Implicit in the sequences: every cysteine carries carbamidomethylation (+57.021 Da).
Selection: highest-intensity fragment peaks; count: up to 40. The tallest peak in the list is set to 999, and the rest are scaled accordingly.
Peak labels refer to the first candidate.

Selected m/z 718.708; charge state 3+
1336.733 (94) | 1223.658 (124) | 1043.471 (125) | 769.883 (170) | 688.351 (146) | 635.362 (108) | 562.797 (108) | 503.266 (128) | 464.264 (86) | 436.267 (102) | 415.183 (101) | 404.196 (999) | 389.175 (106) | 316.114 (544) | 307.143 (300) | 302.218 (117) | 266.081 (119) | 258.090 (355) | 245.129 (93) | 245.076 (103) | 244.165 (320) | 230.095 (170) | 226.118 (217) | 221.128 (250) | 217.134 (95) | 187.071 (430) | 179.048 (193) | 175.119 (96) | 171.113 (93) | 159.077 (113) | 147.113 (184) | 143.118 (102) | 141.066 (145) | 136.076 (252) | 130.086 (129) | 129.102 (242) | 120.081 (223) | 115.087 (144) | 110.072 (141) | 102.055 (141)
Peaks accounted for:
| m/z | ion |
|---|---|
| 147.113 | y1+ |
| 307.143 | y2+ |
| 404.196 | y3+ |
| 503.266 | y4+ |
| 187.071 | b2+ |
| 316.114 | b3+ |
| 415.183 | b4+ |
| 688.351 | b12++ |
| 769.883 | b13++ |
| 129.102 | y1-H2O+ |
| 130.086 | y1-NH3+ |
| 159.077 | a2+ |
| 226.118 | int. PQ |
| 230.095 | int. PC-CO |
| 245.076 | int. DE |
| 258.090 | int. PC |
| 102.055 | immonium E |
| 110.072 | immonium H |
| 136.076 | immonium Y |
Candidate peptides:
1. ADEVLTHDRIPQYIVPCK (very high, 99%)
Modified residues: only the fixed ones
Molecular formula: C95H152N26O29S
Monoisotopic mass: 2153.0939 Da
Share of listed intensity explained: 63%
Backbone bonds with an ion: 9 of 17
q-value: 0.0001
Protein: ATP-dependent RNA helicase cyt-19, mitochondrial (cyt-19, Q1K8F7)
Position in protein: 304-321
Protein's organism: Neurospora crassa
Precursor neutral mass: 2153.102 Da

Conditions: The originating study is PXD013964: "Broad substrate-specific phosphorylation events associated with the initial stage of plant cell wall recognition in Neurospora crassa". The sample analysed here came from Neurospora crassa. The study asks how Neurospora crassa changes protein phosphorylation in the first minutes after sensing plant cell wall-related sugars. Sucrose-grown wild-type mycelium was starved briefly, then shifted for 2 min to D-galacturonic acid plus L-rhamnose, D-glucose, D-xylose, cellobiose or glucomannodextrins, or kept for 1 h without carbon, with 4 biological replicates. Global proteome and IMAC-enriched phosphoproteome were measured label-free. The sample: strain: FGSC 2489; genotype: wild type; medium: Vogel's salts, pre-grown on 2% sucrose; treatment: glucomannodextrins; dose: 2 mM; time: 2 minute. Protease used: trypsin. Instrument used: Q Exactive.